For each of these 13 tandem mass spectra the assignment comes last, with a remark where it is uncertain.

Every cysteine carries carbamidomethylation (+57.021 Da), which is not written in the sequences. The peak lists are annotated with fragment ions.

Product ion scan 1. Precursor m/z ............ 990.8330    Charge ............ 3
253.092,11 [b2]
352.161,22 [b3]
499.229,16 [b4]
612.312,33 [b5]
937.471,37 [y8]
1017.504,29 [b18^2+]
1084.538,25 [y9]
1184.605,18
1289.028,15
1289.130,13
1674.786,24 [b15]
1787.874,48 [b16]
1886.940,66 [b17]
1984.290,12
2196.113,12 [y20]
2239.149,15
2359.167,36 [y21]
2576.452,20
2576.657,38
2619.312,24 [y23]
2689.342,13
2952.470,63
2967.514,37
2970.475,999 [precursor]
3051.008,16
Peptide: DHVFIYFTDHGATGILVFPNDDLHVK
Confidence: 90%
PTMs: none
Calculated mass: 2969.4712 Da
Explained intensity: 84%
Bond coverage: 9 of 25
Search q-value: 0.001
Neutral mass: 2969.477 Da
Residues whose order the peaks leave open: D1-H2, F7-I15, P19-K26

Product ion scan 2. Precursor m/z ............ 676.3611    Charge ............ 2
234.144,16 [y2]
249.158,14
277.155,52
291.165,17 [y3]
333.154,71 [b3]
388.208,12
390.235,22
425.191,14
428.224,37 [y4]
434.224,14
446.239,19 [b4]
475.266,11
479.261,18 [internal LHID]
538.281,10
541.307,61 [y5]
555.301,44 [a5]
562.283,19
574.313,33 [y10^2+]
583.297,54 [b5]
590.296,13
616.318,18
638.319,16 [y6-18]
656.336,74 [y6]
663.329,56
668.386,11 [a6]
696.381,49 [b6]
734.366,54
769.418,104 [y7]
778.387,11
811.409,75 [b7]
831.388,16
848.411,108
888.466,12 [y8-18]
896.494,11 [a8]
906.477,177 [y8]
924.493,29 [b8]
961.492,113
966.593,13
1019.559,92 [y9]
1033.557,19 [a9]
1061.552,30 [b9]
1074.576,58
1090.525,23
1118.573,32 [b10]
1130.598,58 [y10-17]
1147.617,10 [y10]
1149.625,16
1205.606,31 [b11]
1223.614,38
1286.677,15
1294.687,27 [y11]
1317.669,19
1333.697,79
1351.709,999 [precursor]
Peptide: GFQLHIDIHGSK
Confidence: 99%
PTMs: none
Calculated mass: 1350.7044 Da
Explained intensity: 73%
Bond coverage: 11 of 11
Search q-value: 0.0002
Neutral mass: 1350.708 Da
Residues whose order the peaks leave open: none

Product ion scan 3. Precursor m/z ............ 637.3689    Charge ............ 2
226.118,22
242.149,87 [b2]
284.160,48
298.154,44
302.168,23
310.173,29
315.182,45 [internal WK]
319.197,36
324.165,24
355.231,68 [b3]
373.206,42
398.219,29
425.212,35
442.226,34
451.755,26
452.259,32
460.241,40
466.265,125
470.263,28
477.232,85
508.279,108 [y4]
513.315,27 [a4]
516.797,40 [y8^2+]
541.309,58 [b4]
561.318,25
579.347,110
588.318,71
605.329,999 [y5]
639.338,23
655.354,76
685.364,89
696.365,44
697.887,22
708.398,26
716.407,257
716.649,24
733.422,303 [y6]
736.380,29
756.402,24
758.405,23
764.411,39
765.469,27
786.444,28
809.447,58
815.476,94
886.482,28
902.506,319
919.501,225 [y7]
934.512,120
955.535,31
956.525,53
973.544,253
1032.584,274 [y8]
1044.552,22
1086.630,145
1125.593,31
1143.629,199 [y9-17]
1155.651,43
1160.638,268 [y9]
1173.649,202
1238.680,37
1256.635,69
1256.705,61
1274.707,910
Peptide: IQLWKPPYTK
Confidence: 99%
PTMs: none
Calculated mass: 1272.7230 Da
Explained intensity: 40%
Bond coverage: 6 of 9
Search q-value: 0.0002
Neutral mass: 1272.723 Da
Residues whose order the peaks leave open: P7-K10

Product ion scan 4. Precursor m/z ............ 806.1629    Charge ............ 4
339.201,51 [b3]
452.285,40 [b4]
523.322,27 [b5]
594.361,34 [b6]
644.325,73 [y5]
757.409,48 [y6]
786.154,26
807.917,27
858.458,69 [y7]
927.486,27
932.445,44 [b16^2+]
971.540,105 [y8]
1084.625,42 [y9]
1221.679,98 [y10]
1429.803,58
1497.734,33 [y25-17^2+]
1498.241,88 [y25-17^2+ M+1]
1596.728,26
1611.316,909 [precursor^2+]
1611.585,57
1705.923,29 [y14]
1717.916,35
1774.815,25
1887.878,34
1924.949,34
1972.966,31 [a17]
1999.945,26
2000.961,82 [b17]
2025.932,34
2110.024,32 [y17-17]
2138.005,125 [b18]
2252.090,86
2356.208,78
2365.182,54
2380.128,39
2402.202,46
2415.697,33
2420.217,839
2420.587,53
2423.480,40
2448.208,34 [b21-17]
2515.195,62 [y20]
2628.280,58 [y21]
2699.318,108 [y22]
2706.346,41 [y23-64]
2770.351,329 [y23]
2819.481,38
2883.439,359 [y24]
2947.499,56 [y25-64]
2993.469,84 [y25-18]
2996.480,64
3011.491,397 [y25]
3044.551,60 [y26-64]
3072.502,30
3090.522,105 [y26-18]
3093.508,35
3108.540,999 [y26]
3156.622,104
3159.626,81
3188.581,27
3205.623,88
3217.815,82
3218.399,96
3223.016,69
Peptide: LPQLAAIHHNNCM(+15.99)YIAHHLLTLGHQFR
Confidence: 99%
PTMs: oxidation on M13
Calculated mass: 3220.6287 Da
Explained intensity: 66%
Bond coverage: 15 of 26
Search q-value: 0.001
Neutral mass: 3220.622 Da
Residues whose order the peaks leave open: H8-M13, Y14-A16, G23-R27

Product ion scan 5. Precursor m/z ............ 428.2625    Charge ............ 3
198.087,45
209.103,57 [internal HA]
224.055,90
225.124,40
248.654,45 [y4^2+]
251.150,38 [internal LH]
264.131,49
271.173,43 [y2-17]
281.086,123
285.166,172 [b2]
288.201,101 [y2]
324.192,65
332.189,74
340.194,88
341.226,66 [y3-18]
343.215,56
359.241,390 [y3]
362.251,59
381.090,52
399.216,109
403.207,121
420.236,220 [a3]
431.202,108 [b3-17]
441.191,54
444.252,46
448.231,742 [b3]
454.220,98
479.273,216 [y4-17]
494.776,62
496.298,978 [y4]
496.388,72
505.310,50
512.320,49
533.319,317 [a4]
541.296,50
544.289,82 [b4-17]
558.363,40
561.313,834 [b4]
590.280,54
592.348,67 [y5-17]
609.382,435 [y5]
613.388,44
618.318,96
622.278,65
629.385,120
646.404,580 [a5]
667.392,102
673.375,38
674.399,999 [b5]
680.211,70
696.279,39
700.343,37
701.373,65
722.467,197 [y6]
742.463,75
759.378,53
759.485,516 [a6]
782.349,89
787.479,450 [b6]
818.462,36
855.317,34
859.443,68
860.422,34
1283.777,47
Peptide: RQYLLLHALR
Confidence: 99%
PTMs: none
Calculated mass: 1281.7670 Da
Explained intensity: 74%
Bond coverage: 7 of 9
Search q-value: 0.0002
Neutral mass: 1281.766 Da
Residues whose order the peaks leave open: R1-Q2, L9-R10

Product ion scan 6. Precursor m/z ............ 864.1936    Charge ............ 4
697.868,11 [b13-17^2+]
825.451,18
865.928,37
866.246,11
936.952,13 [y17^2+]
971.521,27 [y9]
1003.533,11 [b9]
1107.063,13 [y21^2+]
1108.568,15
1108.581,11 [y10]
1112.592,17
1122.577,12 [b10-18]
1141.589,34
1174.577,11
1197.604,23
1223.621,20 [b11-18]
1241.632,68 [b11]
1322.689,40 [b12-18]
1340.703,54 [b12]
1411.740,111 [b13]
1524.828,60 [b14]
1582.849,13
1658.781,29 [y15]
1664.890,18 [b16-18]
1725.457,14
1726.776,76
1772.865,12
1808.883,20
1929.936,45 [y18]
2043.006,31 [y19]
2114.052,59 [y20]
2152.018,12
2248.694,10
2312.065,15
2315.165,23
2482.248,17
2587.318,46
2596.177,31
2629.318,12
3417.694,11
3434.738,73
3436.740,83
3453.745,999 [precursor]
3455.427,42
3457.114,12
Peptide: GLSNRFQVTHTVALGTIGESNYHFGVTYVGTK
Confidence: 90%
PTMs: none
Calculated mass: 3452.7477 Da
Explained intensity: 70%
Bond coverage: 9 of 31
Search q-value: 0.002
Neutral mass: 3452.745 Da
Residues whose order the peaks leave open: G1-T9, H10-T11, T16-I17, G18-Y22, F24-K32

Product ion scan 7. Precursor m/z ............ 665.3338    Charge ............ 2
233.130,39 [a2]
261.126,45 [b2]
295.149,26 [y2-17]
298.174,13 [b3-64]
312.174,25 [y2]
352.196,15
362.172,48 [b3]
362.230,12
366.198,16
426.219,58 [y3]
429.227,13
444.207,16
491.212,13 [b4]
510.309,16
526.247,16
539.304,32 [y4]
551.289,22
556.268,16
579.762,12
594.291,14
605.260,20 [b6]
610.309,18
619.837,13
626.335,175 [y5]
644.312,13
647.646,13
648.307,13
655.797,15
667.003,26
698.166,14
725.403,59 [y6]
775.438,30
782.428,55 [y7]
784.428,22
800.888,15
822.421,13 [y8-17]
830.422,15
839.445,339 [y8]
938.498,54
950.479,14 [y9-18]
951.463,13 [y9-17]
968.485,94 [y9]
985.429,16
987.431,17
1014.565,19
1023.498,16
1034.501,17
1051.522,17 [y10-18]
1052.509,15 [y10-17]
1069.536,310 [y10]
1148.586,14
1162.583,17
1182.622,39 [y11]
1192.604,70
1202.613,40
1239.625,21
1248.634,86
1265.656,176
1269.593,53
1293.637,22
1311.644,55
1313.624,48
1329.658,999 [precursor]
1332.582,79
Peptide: M(+15.99)ITEGGVSINHR
Confidence: 99%
PTMs: oxidation on M1
Calculated mass: 1328.6507 Da
Explained intensity: 67%
Bond coverage: 10 of 11
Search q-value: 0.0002
Neutral mass: 1328.653 Da
Residues whose order the peaks leave open: H11-R12

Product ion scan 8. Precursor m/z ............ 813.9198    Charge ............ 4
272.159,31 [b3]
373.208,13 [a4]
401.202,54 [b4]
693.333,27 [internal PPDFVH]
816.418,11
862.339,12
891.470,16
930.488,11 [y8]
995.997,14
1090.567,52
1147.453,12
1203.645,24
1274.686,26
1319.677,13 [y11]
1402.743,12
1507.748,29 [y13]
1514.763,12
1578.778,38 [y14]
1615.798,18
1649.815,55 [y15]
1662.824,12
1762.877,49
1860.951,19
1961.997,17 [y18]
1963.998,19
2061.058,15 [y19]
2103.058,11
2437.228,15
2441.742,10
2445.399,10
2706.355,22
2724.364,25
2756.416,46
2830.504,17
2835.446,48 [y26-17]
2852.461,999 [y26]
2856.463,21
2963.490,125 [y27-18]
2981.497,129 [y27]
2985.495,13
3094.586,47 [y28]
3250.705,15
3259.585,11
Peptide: SALEPPDFVHVVAQIAAGMEFLSSHHVVHK
Confidence: 90%
PTMs: none
Calculated mass: 3251.6550 Da
Explained intensity: 76%
Bond coverage: 10 of 29
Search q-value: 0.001
Neutral mass: 3251.650 Da
Residues whose order the peaks leave open: S1-A2, P5-V11, A13-I15, G18-M19, E20-L22, S23-K30

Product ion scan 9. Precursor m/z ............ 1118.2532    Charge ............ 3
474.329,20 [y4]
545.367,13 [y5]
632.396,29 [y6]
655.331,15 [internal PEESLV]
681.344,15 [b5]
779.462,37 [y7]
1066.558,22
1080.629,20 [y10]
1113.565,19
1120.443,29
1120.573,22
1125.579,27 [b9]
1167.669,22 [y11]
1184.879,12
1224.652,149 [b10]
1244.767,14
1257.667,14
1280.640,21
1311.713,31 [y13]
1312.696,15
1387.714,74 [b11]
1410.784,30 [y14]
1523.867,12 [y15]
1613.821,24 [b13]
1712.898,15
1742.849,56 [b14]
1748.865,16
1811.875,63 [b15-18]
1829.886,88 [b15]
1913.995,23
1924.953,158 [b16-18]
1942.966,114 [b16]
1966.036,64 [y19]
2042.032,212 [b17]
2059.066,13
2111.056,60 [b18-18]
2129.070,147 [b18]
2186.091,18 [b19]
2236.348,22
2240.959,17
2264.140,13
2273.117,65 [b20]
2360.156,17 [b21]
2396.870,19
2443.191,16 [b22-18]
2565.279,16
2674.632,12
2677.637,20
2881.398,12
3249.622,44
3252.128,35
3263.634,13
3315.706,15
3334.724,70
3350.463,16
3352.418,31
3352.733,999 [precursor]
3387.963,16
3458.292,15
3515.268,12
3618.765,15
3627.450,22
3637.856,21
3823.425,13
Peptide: (-17.03)-QHYLRPSLFVYPEESLVSGSSTLFSALLTK
Confidence: 99%
PTMs: cyclisation to pyroglutamate on the N-terminus
Calculated mass: 3351.7391 Da
Explained intensity: 79%
Bond coverage: 17 of 29
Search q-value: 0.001
Neutral mass: 3351.738 Da
Residues whose order the peaks leave open: Q1-R5, P6-F9, P12-E13, T22-L23, L27-K30

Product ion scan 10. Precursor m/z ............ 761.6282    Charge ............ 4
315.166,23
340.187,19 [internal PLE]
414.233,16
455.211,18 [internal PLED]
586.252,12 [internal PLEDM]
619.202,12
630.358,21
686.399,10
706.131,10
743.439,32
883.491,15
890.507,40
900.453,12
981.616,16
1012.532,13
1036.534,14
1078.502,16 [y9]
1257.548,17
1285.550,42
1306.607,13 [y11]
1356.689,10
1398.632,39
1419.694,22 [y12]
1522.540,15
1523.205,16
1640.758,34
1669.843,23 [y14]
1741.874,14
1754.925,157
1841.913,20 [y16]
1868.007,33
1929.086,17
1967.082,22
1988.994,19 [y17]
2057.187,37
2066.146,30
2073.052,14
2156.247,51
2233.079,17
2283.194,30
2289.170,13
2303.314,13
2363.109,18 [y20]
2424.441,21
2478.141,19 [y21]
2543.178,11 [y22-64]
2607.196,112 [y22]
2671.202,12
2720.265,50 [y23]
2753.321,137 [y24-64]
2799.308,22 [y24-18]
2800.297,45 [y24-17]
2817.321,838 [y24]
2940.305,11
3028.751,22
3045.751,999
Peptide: IIPLEDMNEFTAHILEVVNSHM(+15.99)M(+15.99)LSK
Confidence: 90%
PTMs: oxidation on M22 and oxidation on M23
Calculated mass: 3042.4865 Da
Explained intensity: 42%
Bond coverage: 11 of 25
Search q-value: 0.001
Neutral mass: 3042.484 Da
Residues whose order the peaks leave open: M7-E9, T11-A12, H13-I14, E16-V17, V18-K26

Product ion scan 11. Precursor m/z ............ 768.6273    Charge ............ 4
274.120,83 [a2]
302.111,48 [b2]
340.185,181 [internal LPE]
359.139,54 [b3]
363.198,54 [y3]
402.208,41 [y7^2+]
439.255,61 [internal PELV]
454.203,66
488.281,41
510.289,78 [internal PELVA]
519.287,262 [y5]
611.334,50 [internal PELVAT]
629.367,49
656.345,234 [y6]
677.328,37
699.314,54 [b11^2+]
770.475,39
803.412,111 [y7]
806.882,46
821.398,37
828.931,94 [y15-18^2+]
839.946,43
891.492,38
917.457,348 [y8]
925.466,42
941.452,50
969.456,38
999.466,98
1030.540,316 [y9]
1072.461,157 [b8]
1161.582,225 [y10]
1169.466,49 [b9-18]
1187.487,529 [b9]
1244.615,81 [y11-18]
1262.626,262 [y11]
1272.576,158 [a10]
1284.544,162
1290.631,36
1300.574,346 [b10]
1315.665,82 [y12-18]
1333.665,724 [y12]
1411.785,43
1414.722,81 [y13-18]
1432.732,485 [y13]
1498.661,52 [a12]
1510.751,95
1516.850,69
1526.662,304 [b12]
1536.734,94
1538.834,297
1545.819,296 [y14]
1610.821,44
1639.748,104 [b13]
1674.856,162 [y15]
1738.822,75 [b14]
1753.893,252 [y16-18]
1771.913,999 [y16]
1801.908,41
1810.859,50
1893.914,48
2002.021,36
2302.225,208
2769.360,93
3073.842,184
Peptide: DWGWKHDFDLPELVATMLNFHGVSTR
Confidence: 99%
PTMs: none
Calculated mass: 3070.4760 Da
Explained intensity: 78%
Bond coverage: 17 of 25
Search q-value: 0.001
Neutral mass: 3070.480 Da
Residues whose order the peaks leave open: D1-W2, W4-F8, G22-V23, S24-R26

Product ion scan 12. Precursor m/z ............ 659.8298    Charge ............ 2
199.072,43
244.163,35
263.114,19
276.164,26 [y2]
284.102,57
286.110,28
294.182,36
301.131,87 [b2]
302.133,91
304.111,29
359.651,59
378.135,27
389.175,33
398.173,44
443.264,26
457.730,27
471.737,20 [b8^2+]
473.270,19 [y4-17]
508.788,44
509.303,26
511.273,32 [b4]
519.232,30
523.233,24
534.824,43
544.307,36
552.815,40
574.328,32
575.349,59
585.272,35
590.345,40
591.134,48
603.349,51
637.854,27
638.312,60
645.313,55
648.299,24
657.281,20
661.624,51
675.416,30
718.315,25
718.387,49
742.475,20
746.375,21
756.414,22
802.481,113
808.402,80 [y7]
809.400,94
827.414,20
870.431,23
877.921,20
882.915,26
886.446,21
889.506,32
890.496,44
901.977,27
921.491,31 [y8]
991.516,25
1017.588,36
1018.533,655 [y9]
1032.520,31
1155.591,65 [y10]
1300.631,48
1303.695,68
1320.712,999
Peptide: YHPLSACLTTR
Confidence: 99%
PTMs: only the fixed ones
Calculated mass: 1317.6500 Da
Explained intensity: 25%
Bond coverage: 6 of 10
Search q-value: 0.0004
Neutral mass: 1317.645 Da
Residues whose order the peaks leave open: S5-L8, T10-R11

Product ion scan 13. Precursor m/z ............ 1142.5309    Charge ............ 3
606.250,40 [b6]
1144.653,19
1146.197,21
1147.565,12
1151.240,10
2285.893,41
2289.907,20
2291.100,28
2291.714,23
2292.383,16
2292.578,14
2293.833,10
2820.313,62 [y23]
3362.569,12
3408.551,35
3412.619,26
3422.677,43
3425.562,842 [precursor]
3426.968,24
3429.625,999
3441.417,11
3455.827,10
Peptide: FSDAGQPM(+15.99)SFVLEFHFEPNDYFTNEVLTK
Confidence: 60%
Neutral mass: 3424.571 Da

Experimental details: Species of origin: Mus musculus. Digestion protease: trypsin. Measured on timsTOF Pro. These are deconvoluted peaks, so an ion of higher charge, the precursor included, can appear at its 1+ m/z.